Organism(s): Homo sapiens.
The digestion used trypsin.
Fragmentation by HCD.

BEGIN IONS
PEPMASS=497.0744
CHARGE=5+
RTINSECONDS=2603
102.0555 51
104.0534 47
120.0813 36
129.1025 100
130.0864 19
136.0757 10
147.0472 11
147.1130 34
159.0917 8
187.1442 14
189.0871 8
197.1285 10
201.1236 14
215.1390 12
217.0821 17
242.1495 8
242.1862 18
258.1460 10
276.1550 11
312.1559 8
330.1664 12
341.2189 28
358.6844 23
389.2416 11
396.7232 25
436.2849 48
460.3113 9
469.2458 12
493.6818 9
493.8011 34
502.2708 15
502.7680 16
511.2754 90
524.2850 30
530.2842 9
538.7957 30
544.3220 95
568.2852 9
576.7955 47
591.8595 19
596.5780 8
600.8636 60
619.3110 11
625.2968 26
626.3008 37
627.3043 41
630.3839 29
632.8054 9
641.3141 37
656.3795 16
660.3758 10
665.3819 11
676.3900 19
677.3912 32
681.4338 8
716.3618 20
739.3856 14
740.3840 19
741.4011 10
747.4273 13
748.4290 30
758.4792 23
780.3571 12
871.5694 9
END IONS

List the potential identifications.
LKAQLHDTNMELTDLKLQLEK (99%)

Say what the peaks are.
y1-H2O = 129.1025, y9^2 = 544.3220, b9^2 = 511.2754, y10^2 = 600.8636, imm. E = 102.0555, y7^2 = 436.2849, b10^2 = 576.7955, imm. M = 104.0534, b11^2 = 641.3141, y8^2 = 493.8011, y1 = 147.1130, y5 = 630.3839, y6 = 758.4792, y10-H2O^2 = 591.8595, y1-NH3 = 130.0864, b2 = 242.1862, internal-DT = 217.0821, y11-H2O^2 = 656.3795, b9-NH3^2 = 502.7680, b9-H2O^2 = 502.2708, b13-H2O^2 = 739.3856, internal-LT-CO = 187.1442, internal-LT = 215.1390, internal-LTD = 330.1664, y3 = 389.2416, y2 = 276.1550, y11^2 = 665.3819, y2-H2O = 258.1460, internal-LT-H2O = 197.1285, b10-NH3^2 = 568.2852, y7 = 871.5694, b11-NH3^2 = 632.8054, internal-LTD-H2O = 312.1559, internal-DT-CO = 189.0871, internal-QL = 242.1495

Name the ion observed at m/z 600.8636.
Peak at m/z 600.8636, assigned y10^2: the last 10 residues (LTDLKLQLEK), charge 2+.

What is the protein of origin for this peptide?
Protein phosphatase 1 regulatory subunit 12A (PPP1R12A, O14974), residues 946 to 966.

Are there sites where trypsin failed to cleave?
n = 2; after K2 and K16.